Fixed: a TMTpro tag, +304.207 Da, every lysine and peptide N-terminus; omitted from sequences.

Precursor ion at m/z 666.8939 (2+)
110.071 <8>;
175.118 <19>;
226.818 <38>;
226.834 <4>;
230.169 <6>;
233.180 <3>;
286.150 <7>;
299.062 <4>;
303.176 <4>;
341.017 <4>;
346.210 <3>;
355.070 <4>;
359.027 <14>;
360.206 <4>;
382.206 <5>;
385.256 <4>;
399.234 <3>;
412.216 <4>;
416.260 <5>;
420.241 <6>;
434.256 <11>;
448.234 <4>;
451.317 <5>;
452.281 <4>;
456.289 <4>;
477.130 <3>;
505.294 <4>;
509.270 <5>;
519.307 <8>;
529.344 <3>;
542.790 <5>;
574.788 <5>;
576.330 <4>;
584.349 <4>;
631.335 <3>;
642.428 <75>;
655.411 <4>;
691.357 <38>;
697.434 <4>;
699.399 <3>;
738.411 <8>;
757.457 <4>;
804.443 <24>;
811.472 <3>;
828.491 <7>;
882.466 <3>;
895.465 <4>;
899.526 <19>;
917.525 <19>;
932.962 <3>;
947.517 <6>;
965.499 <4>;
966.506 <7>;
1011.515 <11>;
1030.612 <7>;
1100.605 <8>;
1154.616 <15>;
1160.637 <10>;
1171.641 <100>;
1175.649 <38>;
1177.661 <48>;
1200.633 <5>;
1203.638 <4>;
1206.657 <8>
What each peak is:
- 175.118: y1 +R
- 303.176: y2 +Q
- 416.260: y3 +L
- 529.344: y4 +L
- 642.428: y5 +L
- 757.457: y6 +D
- 828.491: y7 +A
- 899.526: y8 +A
- 434.256: b1 +E
- 505.294: b2 +A
- 576.330: b3 +A
- 691.357: b4 +D
- 804.443: b5 +L
- 917.525: b6 +L
- 1030.612: b7 +L
- 286.150: y2-NH3
- 399.234: y3-NH3
- 811.472: y7-NH3
Potential peptides:
  EAADLLLQR (99%)
Elemental formula: C52[13C]7H102N14[15N]2O18 | Calculated mass: 1331.7734 Da | Matched intensity: 36% | Neutral mass: 1331.773 Da | Order not shown by the fragments: none

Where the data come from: enzyme=trypsin. Instrument | Orbitrap Fusion Lumos.